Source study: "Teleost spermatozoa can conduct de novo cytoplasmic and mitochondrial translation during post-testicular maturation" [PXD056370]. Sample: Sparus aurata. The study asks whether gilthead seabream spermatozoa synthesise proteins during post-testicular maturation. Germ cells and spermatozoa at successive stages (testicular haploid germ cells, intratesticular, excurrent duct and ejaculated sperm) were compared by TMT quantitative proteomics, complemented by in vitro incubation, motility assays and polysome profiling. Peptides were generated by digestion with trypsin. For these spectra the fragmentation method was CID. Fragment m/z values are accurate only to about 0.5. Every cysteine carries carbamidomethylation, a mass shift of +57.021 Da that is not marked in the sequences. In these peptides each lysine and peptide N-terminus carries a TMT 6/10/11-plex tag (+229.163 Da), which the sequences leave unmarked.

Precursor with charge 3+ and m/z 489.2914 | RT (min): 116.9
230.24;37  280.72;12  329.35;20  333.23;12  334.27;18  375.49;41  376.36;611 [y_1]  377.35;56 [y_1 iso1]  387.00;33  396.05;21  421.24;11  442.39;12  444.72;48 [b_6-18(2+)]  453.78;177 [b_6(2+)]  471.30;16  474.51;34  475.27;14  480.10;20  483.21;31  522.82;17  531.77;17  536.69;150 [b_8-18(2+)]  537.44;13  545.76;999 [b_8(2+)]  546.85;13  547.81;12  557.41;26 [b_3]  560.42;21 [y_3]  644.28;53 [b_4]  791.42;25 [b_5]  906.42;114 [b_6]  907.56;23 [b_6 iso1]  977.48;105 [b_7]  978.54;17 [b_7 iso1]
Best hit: VLDSFDAIK - confident
PTMs: only the fixed ones
Chemical formula: C62[13C]8H114N12[15N]2O19
Theoretical neutral mass: 1464.8594 Da
Mass error: -4.8 ppm
Share of listed intensity explained: 86%
Source protein: Carbonic anhydrase (cahz, A0A671VMP8)
Organism: Sparus aurata
Measured neutral mass: 1464.852 Da
Residues whose order the peaks leave open: V1-D3